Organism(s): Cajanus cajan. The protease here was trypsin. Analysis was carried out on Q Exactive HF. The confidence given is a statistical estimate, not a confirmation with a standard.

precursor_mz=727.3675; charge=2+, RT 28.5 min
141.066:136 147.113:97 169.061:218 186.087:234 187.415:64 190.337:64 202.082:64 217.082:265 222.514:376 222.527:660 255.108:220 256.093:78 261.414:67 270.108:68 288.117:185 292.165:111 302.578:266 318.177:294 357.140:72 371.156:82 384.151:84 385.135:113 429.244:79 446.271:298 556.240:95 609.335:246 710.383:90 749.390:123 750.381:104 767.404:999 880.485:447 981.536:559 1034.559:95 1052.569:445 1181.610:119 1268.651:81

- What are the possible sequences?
  ANSEATLGTYKGNK
Match probability: 99%

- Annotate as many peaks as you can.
  147.113 y1, 169.061 b2-NH3, 186.087 b2, 202.082 internal NS, 217.082 internal SE, 255.108 b3-H2O, 256.093 b3-NH3, 270.108 internal SEA-H2O, 288.117 internal SEA, 292.165 internal YK, 318.177 y3, 384.151 b4-H2O, 385.135 b4-NH3, 429.244 y4-NH3, 446.271 y4, 556.240 b6-H2O, 609.335 y5, 710.383 y6, 749.390 y7-H2O, 750.381 y7-NH3, 767.404 y7, 880.485 y8, 981.536 y9, 1034.559 y10-H2O, 1052.569 y10, 1181.610 y11, 1268.651 y12

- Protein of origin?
  Fructose-bisphosphate aldolase (KK1_042361, A0A151R1P9), residues 328 to 341.